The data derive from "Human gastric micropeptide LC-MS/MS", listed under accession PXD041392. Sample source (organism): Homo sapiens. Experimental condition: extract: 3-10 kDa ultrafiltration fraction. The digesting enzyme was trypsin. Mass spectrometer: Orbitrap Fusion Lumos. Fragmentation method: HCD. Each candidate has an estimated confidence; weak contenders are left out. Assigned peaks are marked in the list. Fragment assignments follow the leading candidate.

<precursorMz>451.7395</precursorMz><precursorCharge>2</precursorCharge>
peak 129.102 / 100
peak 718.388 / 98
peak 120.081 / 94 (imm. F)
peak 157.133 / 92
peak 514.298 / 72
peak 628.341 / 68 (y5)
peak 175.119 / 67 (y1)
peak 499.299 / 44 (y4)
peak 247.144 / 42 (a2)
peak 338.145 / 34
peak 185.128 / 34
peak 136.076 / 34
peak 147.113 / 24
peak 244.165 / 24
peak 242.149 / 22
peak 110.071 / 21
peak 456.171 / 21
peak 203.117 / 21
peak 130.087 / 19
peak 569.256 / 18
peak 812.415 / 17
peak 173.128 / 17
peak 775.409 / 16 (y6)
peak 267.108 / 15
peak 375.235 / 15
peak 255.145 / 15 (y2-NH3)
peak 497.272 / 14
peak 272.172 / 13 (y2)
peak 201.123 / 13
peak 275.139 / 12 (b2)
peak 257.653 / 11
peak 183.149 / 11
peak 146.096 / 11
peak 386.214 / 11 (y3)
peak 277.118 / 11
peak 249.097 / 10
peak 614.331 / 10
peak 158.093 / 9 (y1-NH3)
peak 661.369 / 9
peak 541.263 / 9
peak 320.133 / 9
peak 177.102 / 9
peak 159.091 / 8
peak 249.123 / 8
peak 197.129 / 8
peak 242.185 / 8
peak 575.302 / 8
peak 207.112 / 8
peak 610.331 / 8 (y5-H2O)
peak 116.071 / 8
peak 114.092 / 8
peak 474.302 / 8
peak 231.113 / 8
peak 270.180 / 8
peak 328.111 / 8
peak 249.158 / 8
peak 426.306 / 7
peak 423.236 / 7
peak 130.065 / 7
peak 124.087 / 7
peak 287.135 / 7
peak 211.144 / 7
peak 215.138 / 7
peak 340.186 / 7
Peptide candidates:
  [+26.0157]-TFEINPR (high)
Modifications: an acetaldehyde adduct on the N-terminus
Mass error: -1.5 ppm
Matched intensity: 29%
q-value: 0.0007
Observed mass: 901.464 Da
Order not shown by the fragments: none